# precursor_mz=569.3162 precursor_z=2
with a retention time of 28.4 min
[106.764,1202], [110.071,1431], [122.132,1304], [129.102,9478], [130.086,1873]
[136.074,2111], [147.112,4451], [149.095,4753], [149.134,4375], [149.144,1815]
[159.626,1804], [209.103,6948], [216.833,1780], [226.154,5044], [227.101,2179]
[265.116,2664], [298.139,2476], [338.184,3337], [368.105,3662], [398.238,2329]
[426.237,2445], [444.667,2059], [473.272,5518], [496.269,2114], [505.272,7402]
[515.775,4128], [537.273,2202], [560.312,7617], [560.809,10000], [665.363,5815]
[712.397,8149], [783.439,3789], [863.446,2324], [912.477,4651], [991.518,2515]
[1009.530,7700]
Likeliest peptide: KPEAPAAPTQK - 0.99
PTMs: none | Elemental formula: C50H84N14O16 | Theoretical neutral mass: 1136.6190 Da | Protein match: Large-conductance mechanosensitive channel (mscL, C0CXQ8) | Residues: 123-133
Explained peaks:
m/z 560.809: precursor-NH3(2+)
m/z 129.102: y1-H2O
m/z 712.397: y7
m/z 1009.530: y10
m/z 560.312: precursor-H2O(2+)
m/z 505.272: y10(2+)
m/z 665.363: b7
m/z 473.272: y4
m/z 226.154: b2
m/z 912.477: y9
m/z 147.112: y1
m/z 783.439: y8
m/z 991.518: b10
m/z 298.139: PEA internal
m/z 426.237: b4
m/z 398.238: a4
m/z 863.446: b9
m/z 227.101: PE internal
m/z 496.269: b10(2+)
m/z 130.086: y1-NH3

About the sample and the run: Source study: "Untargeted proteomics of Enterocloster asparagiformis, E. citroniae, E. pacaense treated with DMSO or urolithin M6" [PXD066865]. Experimental condition: material: cell lysate; treatment: vehicle (DMSO); time: 4 h. Digest: trypsin. MS instrument: Orbitrap Fusion.